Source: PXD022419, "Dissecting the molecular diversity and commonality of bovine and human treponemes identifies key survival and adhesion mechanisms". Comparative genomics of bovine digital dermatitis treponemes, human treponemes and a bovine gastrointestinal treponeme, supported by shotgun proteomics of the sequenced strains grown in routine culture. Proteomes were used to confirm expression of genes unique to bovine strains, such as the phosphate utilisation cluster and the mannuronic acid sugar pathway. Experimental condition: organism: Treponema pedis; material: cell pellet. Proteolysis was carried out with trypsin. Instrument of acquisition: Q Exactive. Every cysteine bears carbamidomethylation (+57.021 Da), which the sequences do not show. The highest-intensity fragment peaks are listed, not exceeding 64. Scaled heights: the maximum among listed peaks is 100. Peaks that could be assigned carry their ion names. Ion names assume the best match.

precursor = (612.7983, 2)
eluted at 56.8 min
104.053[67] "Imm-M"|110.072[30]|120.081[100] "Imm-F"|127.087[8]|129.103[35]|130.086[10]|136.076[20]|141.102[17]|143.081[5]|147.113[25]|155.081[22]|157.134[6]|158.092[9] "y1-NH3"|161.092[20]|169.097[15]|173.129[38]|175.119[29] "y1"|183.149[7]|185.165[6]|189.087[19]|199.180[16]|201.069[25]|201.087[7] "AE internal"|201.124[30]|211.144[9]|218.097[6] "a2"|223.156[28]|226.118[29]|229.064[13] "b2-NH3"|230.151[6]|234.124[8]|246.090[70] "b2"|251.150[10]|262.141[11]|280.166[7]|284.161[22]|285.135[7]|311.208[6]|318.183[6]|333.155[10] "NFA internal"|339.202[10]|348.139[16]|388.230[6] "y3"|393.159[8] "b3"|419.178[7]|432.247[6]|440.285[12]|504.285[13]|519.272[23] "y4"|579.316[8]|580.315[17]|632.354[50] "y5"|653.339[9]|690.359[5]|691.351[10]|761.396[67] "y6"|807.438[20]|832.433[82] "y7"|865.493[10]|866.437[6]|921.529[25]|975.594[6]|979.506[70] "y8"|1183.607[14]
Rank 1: MNFAELMNVR (99%)
Mods: none | Formula: C52H85N15O15S2 | Cleavages seen: 7 of 9 | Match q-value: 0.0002 | Residues whose order the peaks leave open: M1-N2, N8-V9